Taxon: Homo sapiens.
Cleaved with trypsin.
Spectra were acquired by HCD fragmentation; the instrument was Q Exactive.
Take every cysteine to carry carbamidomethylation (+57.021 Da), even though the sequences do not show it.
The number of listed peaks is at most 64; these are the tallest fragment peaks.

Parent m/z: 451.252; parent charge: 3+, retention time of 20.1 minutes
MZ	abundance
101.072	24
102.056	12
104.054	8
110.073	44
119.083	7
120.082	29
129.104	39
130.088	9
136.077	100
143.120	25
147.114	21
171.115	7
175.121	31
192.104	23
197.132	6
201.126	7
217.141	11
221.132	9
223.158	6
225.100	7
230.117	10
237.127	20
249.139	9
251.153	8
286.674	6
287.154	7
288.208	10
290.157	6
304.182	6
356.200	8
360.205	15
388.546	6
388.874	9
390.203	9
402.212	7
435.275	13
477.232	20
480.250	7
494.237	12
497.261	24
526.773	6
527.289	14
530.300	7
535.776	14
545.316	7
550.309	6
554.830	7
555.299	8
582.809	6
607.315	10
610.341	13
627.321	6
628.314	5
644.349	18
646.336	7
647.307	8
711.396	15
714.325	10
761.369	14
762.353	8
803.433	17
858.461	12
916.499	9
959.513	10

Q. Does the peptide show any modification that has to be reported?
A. None.

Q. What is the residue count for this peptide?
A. Number of residues: 12.

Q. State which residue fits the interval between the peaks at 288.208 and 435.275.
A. That is a gap of 147.067, so it matches phenylalanine (F) (residue mass 147.068).

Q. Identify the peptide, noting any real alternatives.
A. GLQHLSSGHFLR
Probability correct: 0.99

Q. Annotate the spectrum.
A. imm Q = 101.072; imm H = 110.073; imm F = 120.082; a2 = 143.120; b2 = 171.115; y1 = 175.121; y4^2+ = 286.674; y2 = 288.208; y7^2+ = 402.212; y3 = 435.275; y9^2+ = 527.289; y4-NH3 = 555.299; y10-NH3^2+ = 582.809; y7 = 803.433; y8 = 916.499

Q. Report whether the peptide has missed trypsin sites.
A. No site was missed.

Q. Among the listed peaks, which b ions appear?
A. b2.